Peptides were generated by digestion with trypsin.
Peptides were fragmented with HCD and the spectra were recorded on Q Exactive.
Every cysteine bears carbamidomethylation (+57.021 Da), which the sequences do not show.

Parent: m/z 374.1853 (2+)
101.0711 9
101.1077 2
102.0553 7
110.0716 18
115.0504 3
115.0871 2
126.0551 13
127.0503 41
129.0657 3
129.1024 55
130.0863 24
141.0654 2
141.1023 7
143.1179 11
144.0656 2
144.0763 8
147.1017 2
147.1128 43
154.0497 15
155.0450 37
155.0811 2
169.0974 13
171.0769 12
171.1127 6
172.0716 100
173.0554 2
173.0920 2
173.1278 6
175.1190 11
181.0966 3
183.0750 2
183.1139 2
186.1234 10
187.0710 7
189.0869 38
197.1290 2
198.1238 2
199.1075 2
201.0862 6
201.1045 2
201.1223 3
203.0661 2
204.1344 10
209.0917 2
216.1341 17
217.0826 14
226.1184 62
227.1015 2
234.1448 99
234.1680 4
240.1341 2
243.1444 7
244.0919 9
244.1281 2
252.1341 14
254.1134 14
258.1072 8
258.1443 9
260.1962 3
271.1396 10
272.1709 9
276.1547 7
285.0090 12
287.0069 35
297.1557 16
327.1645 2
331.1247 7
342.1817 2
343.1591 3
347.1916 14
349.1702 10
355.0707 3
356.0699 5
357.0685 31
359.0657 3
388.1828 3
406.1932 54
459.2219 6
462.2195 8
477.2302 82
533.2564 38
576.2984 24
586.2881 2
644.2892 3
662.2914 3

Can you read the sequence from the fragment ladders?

Converting the precursor at m/z 374.1853 (2+) to neutral mass gives 746.356 Da.

With water plus a proton (19.018) as the starting point, the y ladder from the C-terminus reads:
y1 147.1128: +128.0950 = K
y2 234.1448: +87.0320 = S
y3 349.1702: +115.0254 = D
y4 406.1932: +57.0230 = G
y5 477.2302: +71.0370 = A
y6 576.2984: +99.0682 = V
From: last y ion; to: whole peptide (MH+); difference: 171.06 = tentatively G + N, order unknown

b series, read from the N-terminus, starting from a proton (1.007):
b2 172.0716: +171.0643 = tentatively G + N, order unknown
b3 271.1396: +99.0680 = V

These steps get as far as {171.0643}VAGDSK, leaving the gaps open.

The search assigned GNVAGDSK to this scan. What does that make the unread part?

171.0643 = GN (calculated 171.064)
Whole peptide: calculated 746.356 Da, measured 746.356.

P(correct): 0.99
Annotation:
b2+ 172.0716
y2+ 234.1448
y5+ 477.2302
y1-H2O+ 129.1024
y4+ 406.1932
y1+ 147.1128
b2-NH3+ 155.0450
y6+ 576.2984
y1-NH3+ 130.0863
y2-H2O+ 216.1341
b3-NH3+ 254.1134
internal-VA-CO 143.1179
b3+ 271.1396
y3+ 349.1702
internal-AG-CO 101.0711
internal-AGD 244.0919
a2+ 144.0763
internal-AGDS 331.1247
a3+ 243.1444
y5-H2O+ 459.2219
internal-VA 171.1127
y4-H2O+ 388.1828
internal-VAGD 343.1591
internal-AG 129.0657
imm K 101.1077
internal-GD 173.0554
internal-DS 203.0661